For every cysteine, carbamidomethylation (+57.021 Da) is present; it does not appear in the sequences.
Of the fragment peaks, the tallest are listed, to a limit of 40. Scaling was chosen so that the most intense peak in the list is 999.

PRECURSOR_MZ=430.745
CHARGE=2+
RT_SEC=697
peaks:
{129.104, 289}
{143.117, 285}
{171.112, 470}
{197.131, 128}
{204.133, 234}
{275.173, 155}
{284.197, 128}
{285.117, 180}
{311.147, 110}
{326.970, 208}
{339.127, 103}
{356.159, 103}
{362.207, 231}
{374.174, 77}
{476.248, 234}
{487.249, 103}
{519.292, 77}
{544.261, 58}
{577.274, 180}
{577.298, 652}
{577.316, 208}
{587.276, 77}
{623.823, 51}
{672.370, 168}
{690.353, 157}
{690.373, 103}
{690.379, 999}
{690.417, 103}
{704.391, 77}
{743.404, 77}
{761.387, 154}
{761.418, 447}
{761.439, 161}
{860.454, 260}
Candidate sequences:
#1 VALTNSAGK [99%]
Modifications: none; Share of listed intensity explained: 62%; Bond coverage: 7 of 8; Measured neutral mass: 859.475 Da; Order not shown by the fragments: G8-K9
Peak assignments:
m/z 204.133: y2
m/z 275.173: y3
m/z 362.207: y4
m/z 476.248: y5
m/z 577.298: y6
m/z 690.379: y7
m/z 761.418: y8
m/z 171.112: b2
m/z 284.197: b3
m/z 129.104: y1-H2O
m/z 672.370: y7-H2O
m/z 743.404: y8-H2O
m/z 143.117: a2

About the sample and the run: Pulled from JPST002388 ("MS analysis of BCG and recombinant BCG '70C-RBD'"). Sample details: organism: Mycobacterium bovis BCG; medium: Sauton medium; extract: SDS-PAGE gel band, in-gel trypsin digest. The enzyme used for digestion was trypsin. The mass spectrometer used for acquisition was TripleTOF 5600.